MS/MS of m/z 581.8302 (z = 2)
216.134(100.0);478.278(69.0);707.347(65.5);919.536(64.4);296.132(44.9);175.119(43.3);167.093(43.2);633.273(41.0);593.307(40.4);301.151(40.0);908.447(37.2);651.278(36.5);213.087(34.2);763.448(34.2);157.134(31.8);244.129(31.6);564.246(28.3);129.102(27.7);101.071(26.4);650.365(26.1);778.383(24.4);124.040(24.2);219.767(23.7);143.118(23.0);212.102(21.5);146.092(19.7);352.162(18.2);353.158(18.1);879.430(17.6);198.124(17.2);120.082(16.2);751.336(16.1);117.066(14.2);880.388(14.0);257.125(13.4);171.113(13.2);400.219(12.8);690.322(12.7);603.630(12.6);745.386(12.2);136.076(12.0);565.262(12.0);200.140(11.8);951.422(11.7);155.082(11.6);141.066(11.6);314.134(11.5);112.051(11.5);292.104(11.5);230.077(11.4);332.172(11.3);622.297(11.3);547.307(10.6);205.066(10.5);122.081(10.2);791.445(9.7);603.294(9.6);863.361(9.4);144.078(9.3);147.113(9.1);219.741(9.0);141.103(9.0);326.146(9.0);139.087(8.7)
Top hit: [Carbamidomethyl]-SVGVISPYRK
Chance of being right: 35%
Measured neutral mass: 1161.646 Da
Marked peaks: 117.066 is a(1), 129.102 is y(1)-18, 136.076 is imm Y, 147.113 is y(1), 216.134 is a(2), 244.129 is b(2), 301.151 is b(3), 400.219 is b(4), 650.365 is y(5), 763.448 is y(6), 919.536 is y(8)

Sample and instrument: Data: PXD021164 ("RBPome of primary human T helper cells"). The sample was taken from Homo sapiens. Recorded for this sample: material: induced regulatory CD4+ T cells; treatment: UV crosslinking; extract: oligo-dT RNA interactome capture eluate, RNase treated. Digestion protease: trypsin. Precursors were fragmented using HCD; instrument: Q Exactive HF.